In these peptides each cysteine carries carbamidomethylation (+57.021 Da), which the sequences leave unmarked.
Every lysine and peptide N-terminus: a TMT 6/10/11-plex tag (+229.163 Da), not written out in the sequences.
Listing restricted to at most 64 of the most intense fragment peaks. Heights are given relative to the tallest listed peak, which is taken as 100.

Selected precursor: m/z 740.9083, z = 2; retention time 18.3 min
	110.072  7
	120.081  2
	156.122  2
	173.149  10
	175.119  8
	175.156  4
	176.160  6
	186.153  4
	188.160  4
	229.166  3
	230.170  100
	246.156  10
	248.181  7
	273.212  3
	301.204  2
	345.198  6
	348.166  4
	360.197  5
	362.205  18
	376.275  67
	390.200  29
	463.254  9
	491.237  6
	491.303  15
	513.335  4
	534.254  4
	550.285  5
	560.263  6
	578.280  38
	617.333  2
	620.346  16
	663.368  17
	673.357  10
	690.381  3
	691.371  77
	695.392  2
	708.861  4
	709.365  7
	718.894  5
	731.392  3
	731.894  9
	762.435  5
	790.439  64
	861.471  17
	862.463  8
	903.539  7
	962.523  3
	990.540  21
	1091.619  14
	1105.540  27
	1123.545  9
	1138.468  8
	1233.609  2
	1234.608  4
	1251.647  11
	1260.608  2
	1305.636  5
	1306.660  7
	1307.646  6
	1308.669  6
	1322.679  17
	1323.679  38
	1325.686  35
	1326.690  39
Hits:
1. CTSIVAEDK (99%)
Monoisotopic mass: 1479.8009 Da
Matched intensity: 59%
Cleavages seen: 7 of 8
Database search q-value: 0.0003
Protein match: Acid ceramidase (ASAH1, Q13510)
Position in protein: 143-151
Organism: Homo sapiens
Neutral mass: 1479.802 Da
Peptide ends: one end was not made by the enzyme
Annotation: intact tag = 230.170, a1 = 362.205, y1 = 376.275, b1 = 390.200, a2 = 463.254, y2 = 491.303, a3 = 550.285, b3 = 578.280, y3 = 620.346, a4 = 663.368, b4-H2O = 673.357, b4 = 691.371, a5 = 762.435, b5 = 790.439, b6 = 861.471, y6 = 903.539, y8 = 1091.619, b8 = 1105.540

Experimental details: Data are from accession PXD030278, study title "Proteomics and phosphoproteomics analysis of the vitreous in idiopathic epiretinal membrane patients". The sample comes from Homo sapiens. Experimental condition: material: vitreous humor. Digest: trypsin. For these measurements the instrument was Orbitrap Exploris 480 and fragmentation was done by HCD.